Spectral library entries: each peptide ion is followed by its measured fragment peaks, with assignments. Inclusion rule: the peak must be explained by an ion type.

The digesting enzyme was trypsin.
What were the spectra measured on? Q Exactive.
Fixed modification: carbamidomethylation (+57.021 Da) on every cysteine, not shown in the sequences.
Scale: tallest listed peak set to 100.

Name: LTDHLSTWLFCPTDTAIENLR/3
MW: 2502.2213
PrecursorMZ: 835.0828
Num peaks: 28
110.072 20 immonium H
120.081 100 immonium F
133.043 35 immonium C(cam)
159.092 32 immonium W
171.113 17 internal PT-28
175.119 25 y1
199.107 5 internal PT
402.245 10 y3
467.222 8 b4
531.288 10 y4
552.311 6 a5
565.296 5 y10^2
580.305 19 b5
644.369 29 y5
667.335 5 b6
715.408 9 y6
750.374 8 b7-18
768.379 6 b7
816.452 37 y7
931.477 11 y8
936.448 12 b8-18
954.457 14 b8
1032.522 9 y9
1067.553 24 b9
1111.572 10 y10-18
1112.552 7 y10-17
1129.587 87 y10
1289.610 9 y11
Confidence in the match: confident, 99%

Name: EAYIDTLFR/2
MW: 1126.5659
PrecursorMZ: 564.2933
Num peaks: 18
102.056 12 a1
112.087 4 immonium R-17
120.081 48 immonium F
136.076 100 immonium Y
158.092 5 y1-17
173.092 18 a2
175.119 29 y1
183.077 6 b2-18
187.144 33 internal TL-28
201.087 13 b2
215.139 34 internal TL
305.161 5 y2-17
418.251 3 y3-17
435.269 4 y3
536.322 36 y4
651.347 43 y5
764.430 21 y6
927.481 8 y7
Confidence in the match: confident, 99%